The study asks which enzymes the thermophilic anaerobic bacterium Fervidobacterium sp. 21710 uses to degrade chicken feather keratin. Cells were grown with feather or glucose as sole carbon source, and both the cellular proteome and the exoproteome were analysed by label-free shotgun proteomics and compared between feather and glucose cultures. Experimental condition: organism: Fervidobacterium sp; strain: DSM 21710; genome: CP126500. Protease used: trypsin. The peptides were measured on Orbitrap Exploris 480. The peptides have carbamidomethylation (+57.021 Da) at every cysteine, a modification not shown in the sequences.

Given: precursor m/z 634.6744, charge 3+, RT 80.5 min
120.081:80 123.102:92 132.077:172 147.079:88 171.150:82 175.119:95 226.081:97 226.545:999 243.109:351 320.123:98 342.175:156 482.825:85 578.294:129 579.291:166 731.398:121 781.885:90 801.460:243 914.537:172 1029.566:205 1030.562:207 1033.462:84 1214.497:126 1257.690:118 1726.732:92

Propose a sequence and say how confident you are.
NQVVGFDIDIANELAKR (99%)

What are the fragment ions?
243.109 b2 | 801.460 y7 | 1030.562 y9 M+1 | 1029.566 y9 | 914.537 y8 | 342.175 b3 | 731.398 y13^2 | 1257.690 y11 | 320.123 int(GFD) | 226.081 b2-NH3 | 175.119 y1 | 120.081 imm. F

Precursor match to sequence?
By calculation the m/z is 634.6742, which means an error of +0.4 ppm.

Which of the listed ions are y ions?
y1, y7, y8, y9, y11 and y13.

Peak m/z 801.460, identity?
What appears at m/z 801.460 is y7, namely the last 7 residues (ANELAKR), charge 1+.